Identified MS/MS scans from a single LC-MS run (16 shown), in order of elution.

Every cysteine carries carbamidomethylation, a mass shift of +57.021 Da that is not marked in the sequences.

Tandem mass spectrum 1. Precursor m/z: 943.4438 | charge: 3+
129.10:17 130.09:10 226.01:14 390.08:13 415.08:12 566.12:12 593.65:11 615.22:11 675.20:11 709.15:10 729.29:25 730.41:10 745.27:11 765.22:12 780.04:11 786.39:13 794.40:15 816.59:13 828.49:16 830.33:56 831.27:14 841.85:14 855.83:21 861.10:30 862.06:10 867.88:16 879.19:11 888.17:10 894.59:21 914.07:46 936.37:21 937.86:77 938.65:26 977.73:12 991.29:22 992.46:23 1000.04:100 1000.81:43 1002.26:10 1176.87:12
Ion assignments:
390.08,y3 +NEK
830.33,y7
1002.26,y9 +GD
780.04,y13^2+
729.29,b7
786.39,b8 +G
914.07,b16^2+
1000.04,b18^2+ +GD
1176.87,b21^2+ +PQQ
226.01,b2-H2O
129.10,a1 or y1-H2O
730.41,b7 iso1
831.27,y7 iso1
Peptide: RSVTAVDGNEQLYHQQGDPQQSNEK [fairly confident]
PTMs: none
Molecular formula: C116H182N38O45
Precursor error: -0.9 ppm
Source protein: Lamin Dm0 (Lam, P08928)

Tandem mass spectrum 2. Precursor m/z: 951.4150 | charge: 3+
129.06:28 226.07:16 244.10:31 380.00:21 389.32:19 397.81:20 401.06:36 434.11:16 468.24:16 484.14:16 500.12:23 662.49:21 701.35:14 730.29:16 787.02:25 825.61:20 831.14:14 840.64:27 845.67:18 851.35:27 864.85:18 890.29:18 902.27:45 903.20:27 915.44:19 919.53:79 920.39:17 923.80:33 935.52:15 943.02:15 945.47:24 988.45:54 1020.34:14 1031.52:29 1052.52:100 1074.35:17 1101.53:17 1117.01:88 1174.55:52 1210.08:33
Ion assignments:
389.32,y4
1031.52,y11
923.80,y19^2+
988.45,y20^2+ +E
1052.52,y22^2+ +GA
1117.01,y23^2+ +E
1174.55,y24^2+ +D
1210.08,y25^2+ +A
434.11,b5
129.06,y1-H2O
244.10,b3-H2O
902.27,b19-H2O^2+
945.47,p-H2O^3+
Peptide: SSSATADEGAENAEDAAEDAGEKEGAGGKK [fairly confident]
PTMs: none
Molecular formula: C111H178N34O54
Precursor error: +0.1 ppm
Source protein: Regulatory protein zeste (Dmel\CG3548, Q9W140)

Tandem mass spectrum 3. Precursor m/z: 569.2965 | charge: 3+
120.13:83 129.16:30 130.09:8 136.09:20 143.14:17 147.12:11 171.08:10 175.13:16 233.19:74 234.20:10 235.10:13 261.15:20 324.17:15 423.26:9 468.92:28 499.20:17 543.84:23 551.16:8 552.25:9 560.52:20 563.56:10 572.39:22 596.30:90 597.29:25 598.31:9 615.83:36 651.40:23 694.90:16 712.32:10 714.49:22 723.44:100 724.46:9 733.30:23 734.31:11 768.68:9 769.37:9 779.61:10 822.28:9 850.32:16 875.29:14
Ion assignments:
175.13,y1 +R
499.20,y4 +PVQ
596.30,y5 +P
733.30,y6 +H
543.84,y9^2+ +PQQ
572.39,y10^2+ +G
615.83,y11^2+ +S
651.40,y12^2+ +A
694.90,y13^2+ +S
723.44,y14^2+ +G
261.15,b2 +FL
423.26,b9^2+
714.49,y14-H2O^2+
233.19,a2
120.13,immonium F
597.29,y5 iso1
734.31,y6 iso1
Peptide: FLGSASGPQQHPPVQR [confident]
PTMs: none
Molecular formula: C75H116N24O22
Precursor error: -1.1 ppm
Source protein: Rho GTPase-activating protein Graf (Graf, X2JDY8)

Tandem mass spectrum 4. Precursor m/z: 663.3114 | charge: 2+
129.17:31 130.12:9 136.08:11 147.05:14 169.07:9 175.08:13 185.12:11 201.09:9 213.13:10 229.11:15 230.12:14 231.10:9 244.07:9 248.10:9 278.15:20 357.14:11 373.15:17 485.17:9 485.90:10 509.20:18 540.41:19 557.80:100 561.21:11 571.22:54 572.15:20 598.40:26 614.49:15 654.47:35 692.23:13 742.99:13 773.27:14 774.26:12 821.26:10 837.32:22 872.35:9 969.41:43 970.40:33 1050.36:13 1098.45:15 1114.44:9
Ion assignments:
175.08,y1 +R
373.15,y3 +PT
561.21,y5 +ST
692.23,y6 +M
821.26,y7 +E
248.10,a2
1050.36,y9 or b9
654.47,p-H2O^2+
Peptide: QFTQEMSTPTR [fairly confident]
PTMs: none
Molecular formula: C55H88N16O20S
Precursor error: +0.1 ppm
Source protein: Titin (clone 1.14, B7Z0I8)

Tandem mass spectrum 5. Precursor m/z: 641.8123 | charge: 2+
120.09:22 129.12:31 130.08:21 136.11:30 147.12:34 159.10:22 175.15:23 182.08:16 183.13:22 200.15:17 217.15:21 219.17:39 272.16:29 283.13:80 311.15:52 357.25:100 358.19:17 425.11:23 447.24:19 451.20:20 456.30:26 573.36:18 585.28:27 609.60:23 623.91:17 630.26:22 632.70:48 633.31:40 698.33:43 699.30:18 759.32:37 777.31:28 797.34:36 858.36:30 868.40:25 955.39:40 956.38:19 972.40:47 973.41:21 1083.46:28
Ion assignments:
147.12,y1 +K
357.25,y3 +PI
630.26,y5 +CI
759.32,y6 +E
858.36,y7 +V
972.40,y8 +N
311.15,b2 +M(ox)Y
425.11,b3 +N
129.12,y1-H2O
120.09,a1
283.13,a2
632.70,p-H2O^2+
136.11,immonium Y
358.19,y3 iso1
973.41,y8 iso1
Peptide: M(ox)YNVECIPIK [confident]
PTMs: oxidation on M1
Molecular formula: C56H91N13O17S2
Precursor error: +0.2 ppm
Source protein: SOSS complex subunit B homolog (CG5181, Q9VM17)

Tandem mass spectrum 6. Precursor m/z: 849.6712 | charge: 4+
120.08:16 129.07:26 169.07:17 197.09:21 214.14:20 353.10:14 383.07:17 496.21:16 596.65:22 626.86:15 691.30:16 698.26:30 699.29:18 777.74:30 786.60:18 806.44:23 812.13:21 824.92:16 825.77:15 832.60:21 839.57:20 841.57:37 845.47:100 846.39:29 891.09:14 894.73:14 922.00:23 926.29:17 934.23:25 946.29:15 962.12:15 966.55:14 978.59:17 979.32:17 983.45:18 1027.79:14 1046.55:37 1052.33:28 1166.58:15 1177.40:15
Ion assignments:
383.07,y3 +HVK
496.21,y4 +L
698.26,y6 +SD
946.29,y8 +TF
966.55,y25^3+
1052.33,y27^3+ +QE
129.07,y1-H2O
353.10,b3-NH3
777.74,b20-H2O^3+
214.14,a2
120.08,immonium F
699.29,y6 iso1
Peptide: QLQEVQADRDANYHHLTSLETTFSDLHVK [fairly confident]
PTMs: none
Molecular formula: C147H227N43O50
Precursor error: +0.4 ppm

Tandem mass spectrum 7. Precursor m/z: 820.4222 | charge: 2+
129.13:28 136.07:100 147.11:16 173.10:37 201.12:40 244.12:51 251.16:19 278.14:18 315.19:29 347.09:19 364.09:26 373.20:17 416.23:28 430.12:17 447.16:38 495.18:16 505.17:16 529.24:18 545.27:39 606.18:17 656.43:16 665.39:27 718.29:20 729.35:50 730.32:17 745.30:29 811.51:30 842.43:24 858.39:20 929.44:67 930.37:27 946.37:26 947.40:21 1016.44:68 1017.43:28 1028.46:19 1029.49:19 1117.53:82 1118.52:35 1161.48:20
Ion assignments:
147.11,y1 +K
244.12,y2 +P
315.19,y3 +A
416.23,y4 +T
529.24,y5 +L
729.35,y7 +SL
842.43,y8 +I
929.44,y9 +S
1016.44,y10 +S
1117.53,y11 +T
278.14,b3 +GGY
505.17,b6-H2O
606.18,b7-H2O
364.09,a5
495.18,a6
811.51,p-H2O^2+
136.07,immonium Y
730.32,y7 iso1
930.37,y9 iso1
1017.43,y10 iso1
1118.52,y11 iso1
Peptide: GGYGGMTSSISLLTAPK [confident]
PTMs: none
Molecular formula: C71H118N18O24S
Precursor error: +0.7 ppm
Source protein: Hat-trick, isoform D (htk, Q9VWP5)

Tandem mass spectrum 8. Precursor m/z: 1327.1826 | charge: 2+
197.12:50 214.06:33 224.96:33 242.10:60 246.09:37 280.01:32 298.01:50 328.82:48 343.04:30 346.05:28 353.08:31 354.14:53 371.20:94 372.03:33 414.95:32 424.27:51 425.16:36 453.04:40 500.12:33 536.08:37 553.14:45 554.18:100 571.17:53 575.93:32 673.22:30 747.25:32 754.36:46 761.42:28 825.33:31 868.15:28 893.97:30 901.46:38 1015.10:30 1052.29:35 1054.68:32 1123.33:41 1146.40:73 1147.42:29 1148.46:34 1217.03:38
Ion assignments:
246.09,y2 +VK
1146.40,y10
673.22,y12^2+ +AQ
242.10,b2 +QL
371.20,b3 +E
571.17,b5 +VT
868.15,b8 +PVT
224.96,b2-NH3
353.08,b3-H2O
354.14,b3-NH3
553.14,b5-H2O
554.18,b5-NH3
214.06,a2
343.04,a3
372.03,b3 iso1
1147.42,y10 iso1
Peptide: QLEVTPVTPIVMAQPSQEMEQAVK [fairly confident]
PTMs: none
Molecular formula: C115H193N29O38S2
Precursor error: +0.1 ppm
Source protein: E3 SUMO-protein ligase RanBP2 (Nup358, A0A0B4K7J2)

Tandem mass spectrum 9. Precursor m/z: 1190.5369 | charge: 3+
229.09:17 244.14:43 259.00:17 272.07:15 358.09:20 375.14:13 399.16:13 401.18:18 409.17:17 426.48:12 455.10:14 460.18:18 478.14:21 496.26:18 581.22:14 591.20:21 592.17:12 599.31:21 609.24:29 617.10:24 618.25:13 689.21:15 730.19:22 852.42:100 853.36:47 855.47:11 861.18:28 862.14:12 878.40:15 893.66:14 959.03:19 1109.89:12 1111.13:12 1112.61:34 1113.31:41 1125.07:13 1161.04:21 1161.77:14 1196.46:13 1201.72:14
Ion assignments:
244.14,y2 +PK
852.42,y8
1161.04,y20^2+
272.07,b3 +GDV
401.18,b4 +E
617.10,b6 +ES
861.18,b8 +ML
599.31,b6-H2O
730.19,b7-H2O
853.36,y8 iso1
862.14,b8 iso1
Peptide: GDVEESMLLCDGCDDSYHTFCLLPPLTSIPK [fairly confident]
PTMs: only the fixed ones
Molecular formula: C153H237N37O53S4
Precursor error: +0.5 ppm
Source protein: Lysine-specific demethylase 5 (Kdm5, Q9VMJ7)

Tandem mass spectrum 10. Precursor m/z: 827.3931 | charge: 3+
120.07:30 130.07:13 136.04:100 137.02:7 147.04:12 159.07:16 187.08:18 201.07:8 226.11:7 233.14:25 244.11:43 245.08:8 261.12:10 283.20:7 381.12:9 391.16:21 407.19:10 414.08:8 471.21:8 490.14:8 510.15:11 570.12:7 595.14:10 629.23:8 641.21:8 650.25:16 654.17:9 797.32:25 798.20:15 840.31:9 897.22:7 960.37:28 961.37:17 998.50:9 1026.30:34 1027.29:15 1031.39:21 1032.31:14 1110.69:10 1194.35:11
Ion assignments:
147.04,y1 +K
244.11,y2 +P
391.16,y3 +F
490.14,y4 +V
650.25,y5 +C
797.32,y6 +F
960.37,y7 +Y
1031.39,y8 +A
1194.35,y9 +Y
1110.69,y19^2+
261.12,b2 +LF
641.21,b6
130.07,y1-NH3
226.11,y2-H2O
840.31,b8-NH3
570.12,b11-H2O^2+
233.14,a2
120.07,immonium F
136.04,immonium Y
159.07,immonium W
798.20,y6 iso1
961.37,y7 iso1
1032.31,y8 iso1
Peptide: LFPPSVESGWGEYAYFCVFPK [confident]
PTMs: only the fixed ones
Molecular formula: C121H162N24O31S
Precursor error: +0.7 ppm
Source protein: TAR DNA-binding protein 43 (TBPH, Q8SXP8)

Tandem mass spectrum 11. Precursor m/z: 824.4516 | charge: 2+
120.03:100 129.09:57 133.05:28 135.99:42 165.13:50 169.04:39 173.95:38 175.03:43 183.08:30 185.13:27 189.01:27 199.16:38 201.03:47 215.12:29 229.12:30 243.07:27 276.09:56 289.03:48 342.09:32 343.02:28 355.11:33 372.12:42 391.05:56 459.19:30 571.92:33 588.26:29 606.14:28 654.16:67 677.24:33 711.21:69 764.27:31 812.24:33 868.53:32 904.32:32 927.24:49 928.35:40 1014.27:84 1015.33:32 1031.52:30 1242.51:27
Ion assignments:
677.24,y6
1031.52,y9 +QLL
276.09,b2 +FQ
391.05,b3 +D
129.09,y1-H2O
Peptide: FQDLLQLLSQVESK [fairly confident]
PTMs: none
Molecular formula: C74H122N18O24
Precursor error: +0.4 ppm
Source protein: Rough deal protein (rod, O96695)

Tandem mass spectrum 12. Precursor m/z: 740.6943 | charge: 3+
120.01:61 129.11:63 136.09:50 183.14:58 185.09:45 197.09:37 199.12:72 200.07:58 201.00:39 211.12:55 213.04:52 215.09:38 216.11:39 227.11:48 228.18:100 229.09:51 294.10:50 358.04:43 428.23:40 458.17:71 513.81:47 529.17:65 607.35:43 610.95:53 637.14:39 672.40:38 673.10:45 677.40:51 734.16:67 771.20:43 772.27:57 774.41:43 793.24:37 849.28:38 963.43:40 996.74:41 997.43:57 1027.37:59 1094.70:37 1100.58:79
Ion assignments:
294.10,y2 +FK
849.28,y7
963.43,y8 +N
1094.70,y9 +M
774.41,y14^2+
216.11,b2 +NT
428.23,b4 +PD
673.10,b6 +NM
1027.37,b10
793.24,b15^2+
129.11,y1-H2O
677.40,b13-H2O^2+
120.01,immonium F
Peptide: NTPDNMPAGEVMNTLEVIFK [fairly confident]
PTMs: none
Molecular formula: C96H154N24O32S2
Precursor error: +0.4 ppm
Source protein: LD21615p (Dmel\CG2875, Q9W4R1)

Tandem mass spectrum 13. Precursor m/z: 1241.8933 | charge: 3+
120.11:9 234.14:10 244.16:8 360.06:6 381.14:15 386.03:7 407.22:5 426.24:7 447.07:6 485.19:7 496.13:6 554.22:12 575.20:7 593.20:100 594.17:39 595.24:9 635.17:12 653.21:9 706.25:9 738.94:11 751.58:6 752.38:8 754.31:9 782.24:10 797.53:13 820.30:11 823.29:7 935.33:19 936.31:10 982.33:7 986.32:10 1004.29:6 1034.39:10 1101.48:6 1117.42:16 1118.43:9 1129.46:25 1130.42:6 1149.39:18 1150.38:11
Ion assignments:
234.14,y2 +SK
381.14,y3 +F
496.13,y4 +D
593.20,y5 +P
706.25,y6 +L
820.30,y7 +N
935.33,y8 +D
1034.39,y9 +V
1149.39,y10 +D
554.22,b5
653.21,b6 +V
754.31,b7 +T
1004.29,b9 +SY
1117.42,b10 +I
797.53,b14^2+
635.17,b6-H2O
823.29,b8-H2O
986.32,b9-H2O
120.11,immonium F
594.17,y5 iso1
936.31,y8 iso1
1118.43,b10 iso1
1150.38,y10 iso1
Peptide: DLSHTVTSYIDSNCISDSFFDGIDVDNLPDFSK [fairly confident]
PTMs: only the fixed ones
Molecular formula: C162H239N39O60S
Precursor error: +0.3 ppm
Source protein: Host cell factor (Hcf, Q9V4C8)

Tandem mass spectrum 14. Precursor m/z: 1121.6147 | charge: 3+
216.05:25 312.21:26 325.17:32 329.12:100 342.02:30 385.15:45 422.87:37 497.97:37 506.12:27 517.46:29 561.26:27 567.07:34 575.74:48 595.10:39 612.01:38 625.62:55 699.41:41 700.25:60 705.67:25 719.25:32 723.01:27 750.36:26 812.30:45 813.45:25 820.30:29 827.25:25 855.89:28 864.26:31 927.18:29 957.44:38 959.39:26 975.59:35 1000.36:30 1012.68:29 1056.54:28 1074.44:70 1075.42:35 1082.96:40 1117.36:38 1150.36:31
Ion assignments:
385.15,y3 +HTK
497.97,y4 +I
612.01,y5 +N
812.30,y7 +LS
975.59,y8 +Y
1074.44,y9 +V
864.26,y15^2+
957.44,y17^2+ +SV
705.67,y19^3+ +LS
216.05,b2 +QS
329.12,b3 +L
1150.36,b11
1056.54,y9-H2O
699.41,y6 or y12^2+
750.36,b7-NH3 or y13^2+
855.89,y15-NH3^2+ or y15-H2O^2+
813.45,y7 iso1
1075.42,y9 iso1
Peptide: QSLPLNNLGNVVLSSVNDTPLIVYLSNIHTK [fairly confident]
PTMs: none
Molecular formula: C150H248N40O47
Precursor error: -0.7 ppm
Source protein: Serine/threonine-protein kinase Genghis Khan (gek, Q9W1B0)

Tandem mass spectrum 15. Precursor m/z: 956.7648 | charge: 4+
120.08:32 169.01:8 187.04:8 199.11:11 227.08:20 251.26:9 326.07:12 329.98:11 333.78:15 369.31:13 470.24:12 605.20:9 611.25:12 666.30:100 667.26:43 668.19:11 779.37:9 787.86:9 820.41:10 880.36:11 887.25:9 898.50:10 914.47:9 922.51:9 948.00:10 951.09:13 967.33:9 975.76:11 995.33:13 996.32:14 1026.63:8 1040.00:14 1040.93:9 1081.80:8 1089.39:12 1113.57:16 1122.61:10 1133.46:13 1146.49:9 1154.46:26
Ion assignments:
369.31,y3 +PPR
470.24,y4 +T
666.30,y6 +PV
333.78,y6^2+
779.37,y7 +L
880.36,y8 +T
995.33,y9 +D
227.08,b2 +LL
326.07,b3 +V
1146.49,b22^2+
199.11,a2
120.08,immonium F
667.26,y6 iso1
Peptide: LLVPVLGLSNTDLTQGDRSPVDLFFMDTLPVTPPR [fairly confident]
PTMs: none
Molecular formula: C173H279N43O52S
Precursor error: +1.9 ppm
Source protein: DNA-directed RNA polymerase I subunit RPA1 (RpI1, P91875)

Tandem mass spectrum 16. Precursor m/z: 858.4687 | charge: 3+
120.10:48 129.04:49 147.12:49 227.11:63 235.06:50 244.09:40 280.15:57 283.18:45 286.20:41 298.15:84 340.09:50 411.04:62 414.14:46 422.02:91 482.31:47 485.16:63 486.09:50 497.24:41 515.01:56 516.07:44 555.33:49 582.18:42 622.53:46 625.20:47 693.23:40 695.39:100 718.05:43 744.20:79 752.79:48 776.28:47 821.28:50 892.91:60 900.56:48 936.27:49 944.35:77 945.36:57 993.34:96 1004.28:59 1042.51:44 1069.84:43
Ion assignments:
147.12,y1 +K
485.16,y4 +PQL
1069.84,y19^2+
235.06,b2 +AY
693.23,b13^2+
129.04,y1-H2O
944.35,y8 or b9
Peptide: AYEAGIILLNTILMLSEQDPQLK [fairly confident]
PTMs: none
Molecular formula: C116H193N27O36S
Precursor error: +0.8 ppm
Source protein: E3 ubiquitin-protein ligase hyd (hyd, P51592)

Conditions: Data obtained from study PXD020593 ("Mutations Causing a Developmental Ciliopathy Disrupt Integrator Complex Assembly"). Organisms in this study: Drosophila melanogaster and Homo sapiens. Conditions of this sample: strain: S2. Proteins were digested with trypsin. Recorded on Orbitrap Fusion. Expect fragment mass errors of up to 0.5 m/z.